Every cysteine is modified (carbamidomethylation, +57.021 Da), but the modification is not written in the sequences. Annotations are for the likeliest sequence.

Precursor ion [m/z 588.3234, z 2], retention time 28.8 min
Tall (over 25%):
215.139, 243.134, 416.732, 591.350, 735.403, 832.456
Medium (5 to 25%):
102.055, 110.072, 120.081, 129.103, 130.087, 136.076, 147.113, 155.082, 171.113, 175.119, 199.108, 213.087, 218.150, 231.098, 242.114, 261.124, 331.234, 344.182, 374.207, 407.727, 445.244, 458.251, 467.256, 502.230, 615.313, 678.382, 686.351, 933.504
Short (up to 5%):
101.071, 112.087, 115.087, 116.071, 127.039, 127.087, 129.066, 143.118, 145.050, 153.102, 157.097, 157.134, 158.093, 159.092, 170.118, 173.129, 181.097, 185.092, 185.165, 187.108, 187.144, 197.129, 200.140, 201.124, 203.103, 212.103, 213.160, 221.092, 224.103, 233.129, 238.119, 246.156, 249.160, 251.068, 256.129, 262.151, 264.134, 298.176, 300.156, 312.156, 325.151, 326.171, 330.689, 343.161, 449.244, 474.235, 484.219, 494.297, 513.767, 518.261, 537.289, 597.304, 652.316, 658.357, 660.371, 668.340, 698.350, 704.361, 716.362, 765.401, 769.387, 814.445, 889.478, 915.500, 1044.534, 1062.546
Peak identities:
m/z 147.113: y1 +K
m/z 218.150: y2 +A
m/z 331.234: y3 +L
m/z 494.297: y4 +Y
m/z 591.350: y5 +P
m/z 678.382: y6 +S
m/z 735.403: y7 +G
m/z 832.456: y8 +P
m/z 416.732: y8²⁺
m/z 933.504: y9 +T
m/z 467.256: y9²⁺
m/z 1062.546: y10 +E
m/z 243.134: b2 +IE
m/z 344.182: b3 +T
m/z 129.103: y1-H2O
m/z 130.087: y1-NH3
m/z 200.140: y2-H2O
m/z 201.124: y2-NH3
m/z 660.371: y6-H2O
m/z 330.689: y6-H2O²⁺
m/z 814.445: y8-H2O
m/z 407.727: y8-H2O²⁺
m/z 915.500: y9-H2O
m/z 458.251: y9-H2O²⁺
m/z 1044.534: y10-H2O
m/z 326.171: b3-H2O
m/z 215.139: a2
m/z 127.087: int PG-CO
m/z 155.082: int PG
m/z 157.097: int SP-CO
m/z 171.113: int TP-CO
m/z 181.097: int TP-H2O
m/z 185.092: int SP
m/z 199.108: int TP
m/z 203.103: int ET-CO
m/z 213.087: int ET-H2O
m/z 224.103: int PGS-H2O
m/z 231.098: int ET
m/z 233.129: int PY-CO
m/z 238.119: int TPG-H2O
m/z 242.114: int PGS
m/z 256.129: int TPG
m/z 261.124: int PY
m/z 343.161: int TPGS
m/z 374.207: int PYL
m/z 445.244: int PYLA
m/z 502.230: int PGSPY
m/z 615.313: int PGSPYL
m/z 102.055: immonium E
m/z 136.076: immonium Y
Proposed peptides:
1. IETPGSPYLAK	confident
PTMs: none; Molecular formula: C54H86N12O17; Calculated monoisotopic mass: 1174.6234 Da; Precursor mass error: +7.5 ppm; Explained intensity: 79%; Bonds covered: 10 of 10; Residues the ladder does not order: none

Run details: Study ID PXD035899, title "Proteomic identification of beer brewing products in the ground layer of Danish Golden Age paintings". Canvas samples extracted in GuHCl/TCEP/CAA/Tris at 80°C, LysC then trypsin digestion, C18 stage-tip cleanup; nanoLC C18 77 min gradient, DDA on Q Exactive HF (pilot top12, main top10) or Q Exactive HF-X. Recorded for this sample: material: painting ground layer (canvas). The digesting enzyme was trypsin. Instrument = Q Exactive HF; fragmentation = HCD.